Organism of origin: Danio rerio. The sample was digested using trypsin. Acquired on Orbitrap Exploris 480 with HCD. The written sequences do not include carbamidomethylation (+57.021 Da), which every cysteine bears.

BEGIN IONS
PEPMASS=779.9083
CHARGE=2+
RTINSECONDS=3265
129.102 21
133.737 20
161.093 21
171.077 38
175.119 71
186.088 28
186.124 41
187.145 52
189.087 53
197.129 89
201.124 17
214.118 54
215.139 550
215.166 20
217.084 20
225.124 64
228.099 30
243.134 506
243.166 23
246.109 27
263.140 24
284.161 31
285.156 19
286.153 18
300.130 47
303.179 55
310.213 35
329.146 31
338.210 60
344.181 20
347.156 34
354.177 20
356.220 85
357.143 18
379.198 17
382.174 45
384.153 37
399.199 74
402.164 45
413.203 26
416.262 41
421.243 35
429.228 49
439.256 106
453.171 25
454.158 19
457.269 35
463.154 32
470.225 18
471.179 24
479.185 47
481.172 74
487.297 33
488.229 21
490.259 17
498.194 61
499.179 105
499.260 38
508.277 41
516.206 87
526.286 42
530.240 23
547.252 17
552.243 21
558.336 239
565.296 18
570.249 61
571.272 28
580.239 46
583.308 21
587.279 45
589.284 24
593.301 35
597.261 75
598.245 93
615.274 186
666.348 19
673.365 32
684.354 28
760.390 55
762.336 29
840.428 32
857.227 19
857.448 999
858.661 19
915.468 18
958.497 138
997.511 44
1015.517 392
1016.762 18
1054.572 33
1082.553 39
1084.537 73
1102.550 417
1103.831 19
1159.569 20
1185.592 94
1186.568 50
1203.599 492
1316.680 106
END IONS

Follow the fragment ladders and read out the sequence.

The 2+ precursor ion, m/z 779.9083, has neutral mass 1557.802 Da.

The y series goes from the C-terminus, and its starting value is water plus a proton (19.018):
y1 175.119: +156.101 = R
y2 303.179: +128.060 = Q
y3 416.262: +113.083 = L/I
y4 487.297: +71.035 = A
y5 558.336: +71.039 = A
y6 673.365: +115.029 = D
y7 760.390: +87.025 = S
y8 857.448: +97.058 = P
y9 958.497: +101.049 = T
y10 1015.517: +57.020 = G
y11 1102.550: +87.033 = S
y12 1203.599: +101.049 = T
y13 1316.680: +113.081 = L/I
Gap between the last y ion and the whole peptide (MH+): 242.13 = a gap that may be E + L/I, or K + N (this step gives no order)

From a start of one proton (1.007), the b ions read from the N-terminal end:
b2 243.134: +242.127 = a gap that may be E + L/I, or K + N (this step gives no order)
b3 356.220: +113.086 = L/I
b4 457.269: +101.049 = T

From these steps alone: {242.127}LTSGTPSDAALQR. L = Leu or Ile.

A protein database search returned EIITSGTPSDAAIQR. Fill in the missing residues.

242.127 Da is EI, whose residues add up to 242.127.
Peptide mass: 1557.800 Da (calculated).

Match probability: 99%
Fragment matches:
- int TS-CO, 161.093
- int TS-H2O, 171.077
- y1, 175.119
- int TS, 189.087
- a2, 215.139
- b2-H2O, 225.124
- int TSG-H2O, 228.099
- b2, 243.134
- int TSG, 246.109
- y2-NH3, 286.153
- y2, 303.179
- b3-H2O, 338.210
- int TSGT, 347.156
- b3, 356.220
- y3, 416.262
- y8²⁺, 429.228
- b4-H2O, 439.256
- b4, 457.269
- y4, 487.297
- y10-H2O²⁺, 499.260
- b5-H2O, 526.286
- y5, 558.336
- b6-H2O, 583.308
- y12-H2O²⁺, 593.301
- y6, 673.365
- b7-H2O, 684.354
- y7, 760.390
- y8-NH3, 840.428
- y8, 857.448
- y9, 958.497
- y10-H2O, 997.511
- y10, 1015.517
- y11-H2O, 1084.537
- y11, 1102.550
- y12-H2O, 1185.592
- y12-NH3, 1186.568
- y12, 1203.599
- y13, 1316.680